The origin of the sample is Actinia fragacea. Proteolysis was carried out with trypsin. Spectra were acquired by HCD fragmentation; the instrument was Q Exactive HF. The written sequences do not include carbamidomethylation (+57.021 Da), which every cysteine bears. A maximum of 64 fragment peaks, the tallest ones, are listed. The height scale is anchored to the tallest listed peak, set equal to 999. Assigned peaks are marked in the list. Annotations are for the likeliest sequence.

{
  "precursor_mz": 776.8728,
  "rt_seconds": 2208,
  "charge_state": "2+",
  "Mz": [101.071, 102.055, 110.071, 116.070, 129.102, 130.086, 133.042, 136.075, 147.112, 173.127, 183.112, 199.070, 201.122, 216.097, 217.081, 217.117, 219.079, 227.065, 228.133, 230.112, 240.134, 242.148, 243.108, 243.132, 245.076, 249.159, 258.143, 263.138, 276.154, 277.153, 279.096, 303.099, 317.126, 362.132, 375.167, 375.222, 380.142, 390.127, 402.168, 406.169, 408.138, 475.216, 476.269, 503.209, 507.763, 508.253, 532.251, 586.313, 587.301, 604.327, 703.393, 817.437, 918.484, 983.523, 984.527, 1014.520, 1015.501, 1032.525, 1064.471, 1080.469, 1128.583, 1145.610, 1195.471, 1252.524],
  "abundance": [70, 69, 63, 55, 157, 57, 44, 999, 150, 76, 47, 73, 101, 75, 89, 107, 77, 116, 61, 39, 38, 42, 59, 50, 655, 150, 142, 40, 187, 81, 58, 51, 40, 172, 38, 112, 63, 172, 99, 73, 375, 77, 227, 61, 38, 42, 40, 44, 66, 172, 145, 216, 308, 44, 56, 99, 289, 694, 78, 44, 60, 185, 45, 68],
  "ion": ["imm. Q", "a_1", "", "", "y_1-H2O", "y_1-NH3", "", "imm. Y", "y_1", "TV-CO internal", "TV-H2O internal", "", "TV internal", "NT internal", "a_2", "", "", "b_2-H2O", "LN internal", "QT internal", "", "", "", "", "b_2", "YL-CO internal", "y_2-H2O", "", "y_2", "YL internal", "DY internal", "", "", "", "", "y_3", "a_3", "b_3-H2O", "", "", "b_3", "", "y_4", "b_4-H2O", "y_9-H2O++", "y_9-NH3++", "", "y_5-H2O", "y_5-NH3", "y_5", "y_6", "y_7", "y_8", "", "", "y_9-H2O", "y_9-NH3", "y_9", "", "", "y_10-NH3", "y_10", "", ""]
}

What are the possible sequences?
EDYLNTNVQTVEK
Probability: 99%
Runners-up: none in contention

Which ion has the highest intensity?
You are looking at imm. Y at m/z 136.075, which corresponds to the immonium ion of tyrosine.

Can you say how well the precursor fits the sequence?
By calculation the m/z is 776.8781, which means an error of -6.8 ppm.

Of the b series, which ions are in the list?
b2 and b3.

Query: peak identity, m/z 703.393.
The signal at m/z 703.393 is annotated y_6: the last 6 residues (VQTVEK), charge 1+.